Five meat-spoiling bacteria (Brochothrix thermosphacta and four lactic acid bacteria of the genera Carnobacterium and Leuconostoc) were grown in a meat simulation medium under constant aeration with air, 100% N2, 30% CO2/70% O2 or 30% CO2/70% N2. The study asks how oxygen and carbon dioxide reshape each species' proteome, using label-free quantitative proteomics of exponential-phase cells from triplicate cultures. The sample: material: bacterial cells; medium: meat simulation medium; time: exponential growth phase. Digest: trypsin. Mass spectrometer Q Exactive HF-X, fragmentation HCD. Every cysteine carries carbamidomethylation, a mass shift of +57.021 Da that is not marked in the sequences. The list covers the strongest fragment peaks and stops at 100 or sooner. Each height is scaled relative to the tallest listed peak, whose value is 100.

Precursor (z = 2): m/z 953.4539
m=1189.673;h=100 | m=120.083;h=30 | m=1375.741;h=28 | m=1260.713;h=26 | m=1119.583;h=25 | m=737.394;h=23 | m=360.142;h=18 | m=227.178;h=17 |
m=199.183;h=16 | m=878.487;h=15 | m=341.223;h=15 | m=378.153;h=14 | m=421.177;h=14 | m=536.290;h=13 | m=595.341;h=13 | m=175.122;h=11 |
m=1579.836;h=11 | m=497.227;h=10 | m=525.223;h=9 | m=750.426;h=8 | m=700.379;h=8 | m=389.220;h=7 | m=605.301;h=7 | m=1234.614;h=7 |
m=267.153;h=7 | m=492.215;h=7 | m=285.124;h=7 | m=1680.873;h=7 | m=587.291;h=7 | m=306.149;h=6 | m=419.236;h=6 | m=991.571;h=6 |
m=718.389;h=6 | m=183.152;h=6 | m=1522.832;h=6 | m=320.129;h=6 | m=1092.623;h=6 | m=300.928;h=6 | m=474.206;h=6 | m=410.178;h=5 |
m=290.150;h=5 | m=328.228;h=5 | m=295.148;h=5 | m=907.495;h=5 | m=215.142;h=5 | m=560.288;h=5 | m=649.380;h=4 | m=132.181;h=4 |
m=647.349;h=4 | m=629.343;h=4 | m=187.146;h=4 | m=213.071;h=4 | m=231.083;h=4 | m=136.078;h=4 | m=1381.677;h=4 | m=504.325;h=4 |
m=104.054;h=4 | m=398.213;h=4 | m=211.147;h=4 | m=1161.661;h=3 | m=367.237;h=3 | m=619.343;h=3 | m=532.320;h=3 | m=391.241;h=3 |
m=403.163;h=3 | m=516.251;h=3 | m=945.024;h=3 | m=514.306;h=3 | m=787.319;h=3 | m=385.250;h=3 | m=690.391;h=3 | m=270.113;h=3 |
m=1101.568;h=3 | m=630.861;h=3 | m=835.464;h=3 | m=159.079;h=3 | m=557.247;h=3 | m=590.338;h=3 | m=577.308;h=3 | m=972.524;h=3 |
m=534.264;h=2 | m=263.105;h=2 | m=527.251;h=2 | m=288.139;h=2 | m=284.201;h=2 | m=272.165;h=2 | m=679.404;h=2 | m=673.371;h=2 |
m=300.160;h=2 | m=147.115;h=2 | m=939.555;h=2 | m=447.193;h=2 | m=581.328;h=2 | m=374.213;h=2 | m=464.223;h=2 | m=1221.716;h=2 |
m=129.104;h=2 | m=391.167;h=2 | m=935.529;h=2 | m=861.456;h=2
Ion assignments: 104.054 [M immonium], 120.083 [F immonium], 213.071 [b2-H2O], 231.083 [b2], 270.113 [int(PDG)], 285.124 [y2], 360.142 [b3-H2O], 378.153 [b3], 398.213 [y3], 410.178 [int(FFD)], 497.227 [a4], 525.223 [b4], 527.251 [y4], 557.247 [int(FFFD)], 560.288 [y10^2], 590.338 [int(PLELH)], 737.394 [y6], 787.319 [b6], 907.495 [y8], 1101.568 [y10-H2O], 1119.583 [y10], 1234.614 [y11], 1381.677 [y12]
Candidate peptides:
1. M[+15.9949]T[-18.0106]FFFDPDGLPLELHE (90%)
Modified residues: oxidation on M1 and dehydration on T2; Formula: C90H124N18O26S; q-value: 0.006; Measured neutral mass: 1904.893 Da; Residues whose order the peaks leave open: M1-T2, P7-D8, G9-L10, P11-L12, H15-E16